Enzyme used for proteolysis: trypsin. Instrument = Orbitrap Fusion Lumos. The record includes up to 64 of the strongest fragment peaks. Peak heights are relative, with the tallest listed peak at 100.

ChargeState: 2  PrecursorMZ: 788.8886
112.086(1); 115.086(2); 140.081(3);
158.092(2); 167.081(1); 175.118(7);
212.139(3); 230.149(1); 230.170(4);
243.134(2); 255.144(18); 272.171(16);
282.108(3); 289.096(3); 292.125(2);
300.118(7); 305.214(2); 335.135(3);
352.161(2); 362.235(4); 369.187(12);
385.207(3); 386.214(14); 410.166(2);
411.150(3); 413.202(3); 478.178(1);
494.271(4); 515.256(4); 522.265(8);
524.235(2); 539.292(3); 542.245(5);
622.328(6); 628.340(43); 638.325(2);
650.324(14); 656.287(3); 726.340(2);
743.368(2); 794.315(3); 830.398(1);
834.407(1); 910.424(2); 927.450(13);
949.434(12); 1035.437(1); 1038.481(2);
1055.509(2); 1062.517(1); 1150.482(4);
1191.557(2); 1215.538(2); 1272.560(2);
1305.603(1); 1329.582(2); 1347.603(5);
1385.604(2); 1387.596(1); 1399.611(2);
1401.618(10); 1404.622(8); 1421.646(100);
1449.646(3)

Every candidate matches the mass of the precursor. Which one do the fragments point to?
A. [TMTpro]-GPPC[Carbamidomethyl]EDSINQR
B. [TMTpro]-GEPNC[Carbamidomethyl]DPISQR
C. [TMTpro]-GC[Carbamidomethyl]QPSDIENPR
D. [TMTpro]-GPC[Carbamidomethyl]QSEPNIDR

[TMTpro]-GC[Carbamidomethyl]QPSDIENPR, listed as C. The b and y ions that match come to 3 for A, 3 for B, 18 for C and 6 for D.

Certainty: 99%
Peak assignments: 112.086 [imm R-NH3] | 158.092 [y1-NH3] | 175.118 [y1] | 243.134 [int IE] | 255.144 [y2-NH3] | 272.171 [y2] | 282.108 [int PSD-H2O] | 289.096 [int C[Carbamidomethyl]Q] | 300.118 [int PSD] | 305.214 [intact tag] | 362.235 [b1] | 369.187 [y3-NH3] | 386.214 [y3] | 413.202 [int PSDI] | 494.271 [a2] | 515.256 [y4] | 522.265 [b2] | 542.245 [int PSDIE] | 622.328 [a3] | 628.340 [y5] | 650.324 [b3] | 656.287 [int PSDIEN] | 726.340 [y6-NH3] | 743.368 [y6] | 830.398 [y7] | 834.407 [b5] | 910.424 [y8-NH3] | 927.450 [y8] | 949.434 [b6] | 1038.481 [y9-NH3] | 1055.509 [y9] | 1062.517 [b7] | 1191.557 [b8] | 1215.538 [y10] | 1305.603 [b9]